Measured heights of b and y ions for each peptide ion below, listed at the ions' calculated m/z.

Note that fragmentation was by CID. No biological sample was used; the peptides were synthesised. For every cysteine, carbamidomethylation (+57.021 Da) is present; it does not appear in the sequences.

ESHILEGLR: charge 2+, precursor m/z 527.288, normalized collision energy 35
175.119; 32 y1
217.082; 3 b2
234.116; 7 b4 2+
288.203; 14 y2
290.658; 2 b5 2+
345.224; 198 y3
354.141; 130 b3
355.179; 14 b6 2+
419.251; 1000 y7 2+
440.232; 11 b8 2+
462.767; 200 y8 2+
467.225; 165 b4
474.267; 202 y4
580.309; 60 b5
587.351; 630 y5
700.435; 284 y6
709.352; 82 b6
766.373; 9 b7
837.494; 29 y7
879.457; 35 b8
924.526; 2 y8

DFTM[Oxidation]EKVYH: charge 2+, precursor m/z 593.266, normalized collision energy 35
263.103; 59 b2
319.140; 195 y2
338.177; 4 y5 2+
364.150; 39 b3
384.665; 8 b6 2+
411.694; 76 y6 2+
418.208; 113 y3
434.199; 2 b7 2+
462.218; 628 y7 2+
511.186; 53 b4
515.731; 28 b8 2+
535.752; 1000 y8 2+
546.303; 273 y4
640.228; 78 b5
675.346; 144 y5
768.323; 102 b6
822.381; 146 y6
867.392; 216 b7
923.429; 146 y7
1030.455; 525 b8
1070.498; 7 y8

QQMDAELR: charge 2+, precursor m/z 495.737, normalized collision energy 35
175.119; 182 y1
257.124; 83 b2
288.203; 1000 y2
302.158; 1 y5 2+
367.679; 235 y6 2+
388.165; 39 b3
417.246; 909 y3
431.708; 11 y7 2+
488.283; 891 y4
503.192; 12 b4
574.229; 11 b5
603.310; 874 y5
703.272; 77 b6
734.350; 674 y6
816.356; 17 b7
862.409; 19 y7

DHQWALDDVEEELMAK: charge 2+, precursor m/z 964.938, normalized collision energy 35
349.190; 66 y3
381.152; 325 b3
462.274; 143 y4
491.207; 25 b8 2+
532.252; 29 y9 2+
567.231; 237 b4
591.317; 152 y5
605.262; 56 b10 2+
638.268; 411 b5
646.308; 11 y11 2+
669.784; 61 b11 2+
720.360; 226 y6
734.305; 162 b12 2+
751.352; 413 b6
774.866; 26 y13 2+
790.847; 53 b13 2+
838.895; 160 y14 2+
849.402; 424 y7
856.367; 73 b14 2+
866.379; 321 b7
891.886; 126 b15 2+
907.425; 692 y15 2+
948.471; 361 y8
981.406; 126 b8
1063.498; 628 y9
1080.474; 194 b9
1178.525; 881 y10
1209.517; 146 b10
1291.609; 819 y11
1338.560; 101 b11
1362.646; 1000 y12
1467.602; 119 b12
1548.725; 843 y13
1580.686; 129 b13
1676.784; 256 y14
1711.727; 93 b14
1782.764; 76 b15